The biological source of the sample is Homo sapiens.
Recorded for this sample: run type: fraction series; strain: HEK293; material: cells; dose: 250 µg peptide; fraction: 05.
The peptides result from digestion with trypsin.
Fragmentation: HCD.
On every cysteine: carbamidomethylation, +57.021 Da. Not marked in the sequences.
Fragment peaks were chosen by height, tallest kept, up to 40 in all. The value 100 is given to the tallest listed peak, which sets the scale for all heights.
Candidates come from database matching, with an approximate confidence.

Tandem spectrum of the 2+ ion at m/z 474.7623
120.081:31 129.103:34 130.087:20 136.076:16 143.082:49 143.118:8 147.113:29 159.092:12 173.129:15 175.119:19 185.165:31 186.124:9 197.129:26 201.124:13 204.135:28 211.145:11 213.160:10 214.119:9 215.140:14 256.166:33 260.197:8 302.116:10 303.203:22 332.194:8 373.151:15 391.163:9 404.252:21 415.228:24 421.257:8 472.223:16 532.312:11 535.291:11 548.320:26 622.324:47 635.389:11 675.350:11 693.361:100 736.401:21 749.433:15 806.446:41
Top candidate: [+43.0058]-VIASMTVGK, confident
PTMs: carbamylation on the N-terminus
Molecular formula: C40H73N11O13S
Monoisotopic mass: 947.5110 Da
Error: -1.0 ppm
Explained intensity: 58%
Backbone bonds with an ion: 8 of 8
Organism: Homo sapiens
Peak labels: 147.113 -> y1 | 204.135 -> y2 | 303.203 -> y3 | 404.252 -> y4 | 535.291 -> y5 | 622.324 -> y6 | 693.361 -> y7 | 806.446 -> y8 | 143.082 -> b1 | 256.166 -> b2 | 129.103 -> y1-H2O | 130.087 -> y1-NH3 | 186.124 -> y2-H2O | 675.350 -> y7-H2O | 173.129 -> int TV-CO | 201.124 -> int TV | 391.163 -> int ASMT